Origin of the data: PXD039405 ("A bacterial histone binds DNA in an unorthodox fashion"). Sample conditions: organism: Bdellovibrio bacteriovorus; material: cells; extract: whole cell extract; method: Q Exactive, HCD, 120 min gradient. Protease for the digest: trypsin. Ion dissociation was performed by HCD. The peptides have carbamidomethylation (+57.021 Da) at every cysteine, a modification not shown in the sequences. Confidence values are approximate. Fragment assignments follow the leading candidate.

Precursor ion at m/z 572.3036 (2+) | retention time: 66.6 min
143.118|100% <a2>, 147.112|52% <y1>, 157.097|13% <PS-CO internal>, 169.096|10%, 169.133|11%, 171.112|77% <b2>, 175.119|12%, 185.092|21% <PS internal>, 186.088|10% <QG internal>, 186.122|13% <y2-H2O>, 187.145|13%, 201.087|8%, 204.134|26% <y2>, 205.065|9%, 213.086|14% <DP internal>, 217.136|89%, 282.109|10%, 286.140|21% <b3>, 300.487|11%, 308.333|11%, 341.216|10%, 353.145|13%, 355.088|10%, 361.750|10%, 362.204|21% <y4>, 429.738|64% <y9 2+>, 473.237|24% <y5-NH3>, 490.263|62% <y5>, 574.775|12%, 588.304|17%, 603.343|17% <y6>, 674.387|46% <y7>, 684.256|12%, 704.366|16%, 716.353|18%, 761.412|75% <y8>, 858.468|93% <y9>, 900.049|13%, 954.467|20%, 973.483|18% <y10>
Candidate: GLDPSAIQGTGK (confidence 99%)
Modified residues: none
Theoretical neutral mass: 1142.5932 Da
Precursor error: -0.4 ppm
Bonds covered: 9 of 11
Protein match: Dihydrolipoyllysine-residue succinyltransferase component of 2-oxoglutarate dehydrogenase complex (B9G79_05645, A0A1Z3N6M0)
Taxon: Bdellovibrio bacteriovorus
Neutral mass: 1142.593 Da
Stretches of unproven order: G1-L2, G9-T10